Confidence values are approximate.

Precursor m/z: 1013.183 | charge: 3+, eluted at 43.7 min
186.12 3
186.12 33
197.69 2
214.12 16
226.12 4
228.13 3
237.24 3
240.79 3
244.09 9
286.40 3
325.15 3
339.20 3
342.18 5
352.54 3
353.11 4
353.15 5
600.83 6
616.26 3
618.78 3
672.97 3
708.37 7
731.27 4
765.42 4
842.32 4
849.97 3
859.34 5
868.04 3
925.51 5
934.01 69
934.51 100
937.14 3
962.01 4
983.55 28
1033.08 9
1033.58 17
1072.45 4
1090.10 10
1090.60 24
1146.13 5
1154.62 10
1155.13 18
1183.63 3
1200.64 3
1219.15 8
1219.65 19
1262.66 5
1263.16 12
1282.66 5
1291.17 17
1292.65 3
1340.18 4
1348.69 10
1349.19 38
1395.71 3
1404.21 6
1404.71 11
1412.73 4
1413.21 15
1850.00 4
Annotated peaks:
m/z 1200.64: y10
m/z 600.83: y10^2+
m/z 708.37: y13^2+ +SGA
m/z 849.97: y16^2+ +GLI
m/z 934.01: y18^2+ +PA
m/z 983.55: y19^2+ +V
m/z 1033.08: y20^2+ +V
m/z 1090.10: y21^2+ +N
m/z 1154.62: y22^2+ +E
m/z 1219.15: y23^2+ +E
m/z 1262.66: y24^2+ +S
m/z 1291.17: y25^2+ +G
m/z 1348.69: y26^2+ +D
m/z 1412.73: y27^2+ +Q
m/z 214.12: b2 +NV
m/z 342.18: b3 +Q
m/z 859.34: b8
m/z 1072.45: b10 +NV
m/z 1183.63: y10-NH3
m/z 1850.00: y18-NH3
m/z 925.51: y18-NH3^2+
m/z 1282.66: y25-NH3^2+
m/z 1340.18: y26-NH3^2+
m/z 1404.21: y27-NH3^2+
m/z 325.15: b3-NH3
m/z 842.32: b8-NH3
m/z 186.12: a2
m/z 226.12: internal PAG
m/z 228.13: internal VQ
m/z 244.09: internal QD
m/z 339.20: internal PAGL
m/z 934.51: y18^2+ iso1
m/z 1033.58: y20^2+ iso1
m/z 1090.60: y21^2+ iso1
m/z 1155.13: y22^2+ iso1
m/z 1219.65: y23^2+ iso1
m/z 1263.16: y24^2+ iso1
m/z 1404.71: y27-NH3^2+ iso1
Potential peptides:
1. NVQDGSEENVVPAGLISGAPMELQARTVR | 0.90
Modifications: none; Formula: C127H213N39O45S; Calculated mass: 3036.5298 Da; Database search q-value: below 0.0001; Precursor neutral mass: 3036.527 Da

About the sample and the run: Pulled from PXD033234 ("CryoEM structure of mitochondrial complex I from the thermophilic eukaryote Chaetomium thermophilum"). The sample derives from Thermochaetoides thermophila. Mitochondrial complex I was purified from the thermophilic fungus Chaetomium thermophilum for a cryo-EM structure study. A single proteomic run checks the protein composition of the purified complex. The peptides result from digestion with trypsin. MS2 spectra: HCD, acquired on Orbitrap Fusion Lumos.